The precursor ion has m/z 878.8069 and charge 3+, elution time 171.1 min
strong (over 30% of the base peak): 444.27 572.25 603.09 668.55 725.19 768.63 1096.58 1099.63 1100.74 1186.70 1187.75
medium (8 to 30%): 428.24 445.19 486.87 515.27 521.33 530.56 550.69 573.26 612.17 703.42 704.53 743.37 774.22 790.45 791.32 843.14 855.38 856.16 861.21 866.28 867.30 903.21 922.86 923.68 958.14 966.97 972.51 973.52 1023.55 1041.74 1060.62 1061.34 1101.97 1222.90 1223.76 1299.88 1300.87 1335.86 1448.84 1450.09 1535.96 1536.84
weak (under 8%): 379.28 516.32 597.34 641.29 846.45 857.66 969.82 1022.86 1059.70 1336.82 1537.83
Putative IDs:
* [TMT6plex]-DEQATVVSYILSPVLSMGAPTAR	very high, 99%
Molecular formula: C113[13C]4H193N28[15N]O37S
Theoretical neutral mass: 2633.3937 Da
Precursor mass error: +1.9 ppm
Explained intensity: 60%
Backbone bonds with an ion: 10 of 22
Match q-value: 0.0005
Species: Paratrimastix pyriformis
Order taken from the database: D1-V7, Y9-I10, P13-L15, P20-R23
Peak annotations: 444.27 -> y4; 445.19 -> y4 isotope; 486.87 -> b7 2+; 515.27 -> y5; 516.32 -> y5 isotope; 550.69 -> y11 2+; 572.25 -> y6; 573.26 -> y6 isotope; 641.29 -> y13-H2O 2+; 668.55 -> b10 2+; 703.42 -> y7; 704.53 -> y7 isotope; 725.19 -> b11 2+; 768.63 -> b12 2+; 790.45 -> y8; 791.32 -> y8 isotope; 857.66 -> b14-H2O 2+; 966.97 -> b16 2+; 972.51 -> b7; 1059.70 -> b8; 1060.62 -> b18 2+; 1099.63 -> y11; 1100.74 -> y11 isotope; 1186.70 -> y12; 1187.75 -> y12 isotope; 1299.88 -> y13; 1300.87 -> y13 isotope; 1335.86 -> b10; 1336.82 -> b10 isotope; 1448.84 -> b11; 1535.96 -> b12; 1536.84 -> b12 isotope

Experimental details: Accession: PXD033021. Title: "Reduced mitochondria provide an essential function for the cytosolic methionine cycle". Biological source: Paratrimastix pyriformis. Experimental condition: material: cells; tmt channels: differential centrifugation subcellular fractions (LOPIT). Protein cleavage by trypsin. The measurements used Orbitrap Fusion as the mass spectrometer and CID for fragmentation. Expect fragment mass errors of up to 0.5 m/z.